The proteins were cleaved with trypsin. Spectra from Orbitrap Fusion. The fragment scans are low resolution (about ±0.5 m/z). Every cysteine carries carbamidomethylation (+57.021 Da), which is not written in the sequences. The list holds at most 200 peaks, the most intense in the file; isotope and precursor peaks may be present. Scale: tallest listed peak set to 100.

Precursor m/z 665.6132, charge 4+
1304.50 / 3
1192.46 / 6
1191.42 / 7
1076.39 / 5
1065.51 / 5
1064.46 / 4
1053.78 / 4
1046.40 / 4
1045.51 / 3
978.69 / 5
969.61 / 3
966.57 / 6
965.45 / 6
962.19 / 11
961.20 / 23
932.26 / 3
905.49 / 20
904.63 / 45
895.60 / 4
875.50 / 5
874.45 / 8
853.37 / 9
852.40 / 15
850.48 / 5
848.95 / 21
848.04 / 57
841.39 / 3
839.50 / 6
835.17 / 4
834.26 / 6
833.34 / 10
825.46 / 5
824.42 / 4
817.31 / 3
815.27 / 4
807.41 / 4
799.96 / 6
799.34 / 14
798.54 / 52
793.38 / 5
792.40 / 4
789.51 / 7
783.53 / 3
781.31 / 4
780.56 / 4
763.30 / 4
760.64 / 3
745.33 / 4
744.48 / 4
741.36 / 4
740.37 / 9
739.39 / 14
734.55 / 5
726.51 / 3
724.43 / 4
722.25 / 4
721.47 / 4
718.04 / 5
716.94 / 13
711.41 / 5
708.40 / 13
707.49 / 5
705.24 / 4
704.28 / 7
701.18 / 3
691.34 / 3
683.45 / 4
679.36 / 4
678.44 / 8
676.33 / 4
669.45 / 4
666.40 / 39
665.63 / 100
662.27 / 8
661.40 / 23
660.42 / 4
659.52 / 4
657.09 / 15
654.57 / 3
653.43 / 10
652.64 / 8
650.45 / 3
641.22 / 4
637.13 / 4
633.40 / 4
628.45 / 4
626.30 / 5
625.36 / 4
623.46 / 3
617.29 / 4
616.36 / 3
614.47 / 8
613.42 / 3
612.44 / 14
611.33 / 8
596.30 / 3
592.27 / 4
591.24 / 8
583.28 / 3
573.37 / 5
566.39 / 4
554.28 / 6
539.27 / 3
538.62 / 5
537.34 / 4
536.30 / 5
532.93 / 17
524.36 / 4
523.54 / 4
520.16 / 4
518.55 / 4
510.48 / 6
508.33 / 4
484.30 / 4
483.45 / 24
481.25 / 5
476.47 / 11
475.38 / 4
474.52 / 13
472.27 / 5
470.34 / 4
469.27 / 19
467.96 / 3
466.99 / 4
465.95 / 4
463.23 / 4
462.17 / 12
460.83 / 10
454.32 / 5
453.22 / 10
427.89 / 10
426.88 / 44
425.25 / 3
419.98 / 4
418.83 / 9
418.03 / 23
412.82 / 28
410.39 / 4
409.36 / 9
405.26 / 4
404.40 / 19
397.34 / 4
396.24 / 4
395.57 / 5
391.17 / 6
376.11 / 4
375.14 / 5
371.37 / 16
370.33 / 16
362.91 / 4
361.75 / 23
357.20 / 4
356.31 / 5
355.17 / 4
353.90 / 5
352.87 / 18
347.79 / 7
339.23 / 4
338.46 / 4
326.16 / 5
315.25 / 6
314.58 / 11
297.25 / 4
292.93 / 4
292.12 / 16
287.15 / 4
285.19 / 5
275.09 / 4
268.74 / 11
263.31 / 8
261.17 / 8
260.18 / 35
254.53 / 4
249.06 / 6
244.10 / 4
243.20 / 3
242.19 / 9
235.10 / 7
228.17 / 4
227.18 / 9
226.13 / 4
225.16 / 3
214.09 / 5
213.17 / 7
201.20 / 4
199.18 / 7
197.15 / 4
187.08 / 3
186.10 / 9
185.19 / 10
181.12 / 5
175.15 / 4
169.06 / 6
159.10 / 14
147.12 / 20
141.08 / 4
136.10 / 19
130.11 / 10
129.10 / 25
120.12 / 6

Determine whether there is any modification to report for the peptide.
No, nothing to report.

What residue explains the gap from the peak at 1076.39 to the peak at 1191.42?
The difference is 115.03, which corresponds to aspartate (D), residue mass 115.03.

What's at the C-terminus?
The residue is lysine (K).

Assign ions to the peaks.
m/z 848.04: y14++
m/z 798.54: y13++
m/z 904.63: y15++
m/z 426.88: b8++
m/z 260.18: y2
m/z 129.10: a1 or y1-H2O
m/z 483.45: b9++
m/z 661.40: precursor-H2O++++
m/z 961.20: y16++
m/z 147.12: y1
m/z 136.10: imm(Y)
m/z 352.87: y6++
m/z 532.93: b10++ or y13+++
m/z 370.33: b7++
m/z 852.40: b8
m/z 739.39: b7
m/z 716.94: y12++
m/z 462.17: y4
m/z 833.34: y7
m/z 453.22: b4
m/z 242.19: y2-H2O
m/z 227.18: b4++
m/z 853.37: b8 13C
m/z 740.37: b7 13C
m/z 678.44: b12++
m/z 652.64: y11++ or b17+++
m/z 591.24: y5
m/z 611.33: b6
m/z 614.47: b11++
m/z 1191.42: y10
m/z 704.28: y6
m/z 965.45: b9
m/z 834.26: y7 13C
m/z 554.28: b5
m/z 1192.46: y10 13C
m/z 375.14: y3
m/z 536.30: b5-H2O
m/z 1076.39: y9
m/z 978.69: b17++
m/z 285.19: b2
m/z 592.27: y5 13C
m/z 463.23: y4 13C
m/z 705.24: y6 13C

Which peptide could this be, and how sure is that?
  RKPATGQLLVYQLDDKEIESDLK	secure, 99%

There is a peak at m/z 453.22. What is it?
The peak at m/z 453.22 is b4: the first 4 residues (RKPA), charge 1+.